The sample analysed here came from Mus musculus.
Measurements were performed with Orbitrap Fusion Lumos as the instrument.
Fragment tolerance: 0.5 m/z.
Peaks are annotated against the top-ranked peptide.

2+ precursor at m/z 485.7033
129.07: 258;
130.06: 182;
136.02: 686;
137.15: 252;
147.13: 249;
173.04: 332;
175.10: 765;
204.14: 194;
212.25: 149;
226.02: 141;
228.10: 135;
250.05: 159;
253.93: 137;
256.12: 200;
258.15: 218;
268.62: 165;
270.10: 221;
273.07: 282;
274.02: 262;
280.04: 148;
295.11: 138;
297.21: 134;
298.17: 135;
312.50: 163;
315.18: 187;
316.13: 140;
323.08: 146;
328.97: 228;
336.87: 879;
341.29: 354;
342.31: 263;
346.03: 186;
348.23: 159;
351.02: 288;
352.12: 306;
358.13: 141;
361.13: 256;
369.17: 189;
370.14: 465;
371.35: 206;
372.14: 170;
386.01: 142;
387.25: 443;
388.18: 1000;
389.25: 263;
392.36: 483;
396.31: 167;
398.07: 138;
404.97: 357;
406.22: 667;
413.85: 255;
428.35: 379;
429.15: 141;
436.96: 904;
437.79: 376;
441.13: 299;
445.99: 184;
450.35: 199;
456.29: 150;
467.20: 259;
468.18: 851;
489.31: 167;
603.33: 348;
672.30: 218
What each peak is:
y1 +R	175.10
y5	603.33
y7²⁺ +ES(ph)	450.35
y6-H3PO4	672.30
y6-H3PO4²⁺	336.87
b3-H3PO4	270.10
a2	173.04
precursor-H3PO4²⁺	436.96
Interpretation: AES(ph)ISNNR (probable)
Modifications: phosphorylation on S3 | Elemental formula: C34H60N13O18P | Error: +0.4 ppm | Backbone bonds with an ion: 3 of 7 | Residues the ladder does not order: E2-S3, I4-N7